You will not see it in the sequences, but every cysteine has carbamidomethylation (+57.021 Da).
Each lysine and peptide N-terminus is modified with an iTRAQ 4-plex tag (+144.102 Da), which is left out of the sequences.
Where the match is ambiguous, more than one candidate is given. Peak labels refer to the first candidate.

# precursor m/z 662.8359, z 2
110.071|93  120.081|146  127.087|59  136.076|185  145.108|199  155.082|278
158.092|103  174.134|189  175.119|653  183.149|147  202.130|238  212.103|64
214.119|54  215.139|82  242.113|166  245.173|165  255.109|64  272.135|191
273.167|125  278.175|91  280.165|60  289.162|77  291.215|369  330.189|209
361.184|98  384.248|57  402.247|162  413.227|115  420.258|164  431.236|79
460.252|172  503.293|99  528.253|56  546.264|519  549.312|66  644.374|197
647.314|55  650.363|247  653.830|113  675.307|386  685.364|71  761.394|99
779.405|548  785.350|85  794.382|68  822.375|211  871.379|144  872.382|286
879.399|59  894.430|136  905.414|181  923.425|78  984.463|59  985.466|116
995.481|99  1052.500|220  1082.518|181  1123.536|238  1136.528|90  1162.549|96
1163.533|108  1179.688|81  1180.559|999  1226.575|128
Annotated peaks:
- y1 +R, 175.12
- y2 +N, 289.16
- y3 +L, 402.25
- y4 +T, 503.29
- y5 +F, 650.36
- y6 +E, 779.41
- y7 +D, 894.43
- y8 +T, 995.48
- y9 +G, 1052.50
- y10 +A, 1123.54
- b1 +G, 202.13
- b2 +A, 273.17
- b3 +G, 330.19
- b4 +T, 431.24
- b5 +D, 546.26
- b6 +E, 675.31
- b7 +F, 822.38
- b8 +T, 923.43
- y1-NH3, 158.09
- y2-NH3, 272.14
- y6-H2O, 761.39
- b4-H2O, 413.23
- b5-H2O, 528.25
- b8-H2O, 905.41
- a1, 174.13
- a2, 245.17
- a6, 647.31
- a7, 794.38
- prec-H2O^2+, 653.83
- internal-TL, 215.14
- immonium F, 120.08
- tag ion, 145.11
Likeliest peptide: GAGTDEFTLNR - 0.99
Chemical formula: C53[13C]3H89N16[15N]O20
Monoisotopic mass: 1323.6541 Da
Bond coverage: 10 of 10
Protein: Annexin A3 (Anxa3, O35639)
Protein positions: 264-274
Neutral mass: 1323.657 Da
Order not shown by the fragments: none

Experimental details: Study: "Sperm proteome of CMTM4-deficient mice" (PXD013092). The sample material stems from Mus musculus. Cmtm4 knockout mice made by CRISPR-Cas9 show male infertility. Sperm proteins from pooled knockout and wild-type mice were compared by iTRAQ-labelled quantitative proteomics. The sample: material: sperm; itraq mix: Cmtm4 knockout and wild type. The proteins were cleaved with trypsin. The experiment used Q Exactive as its mass spectrometer.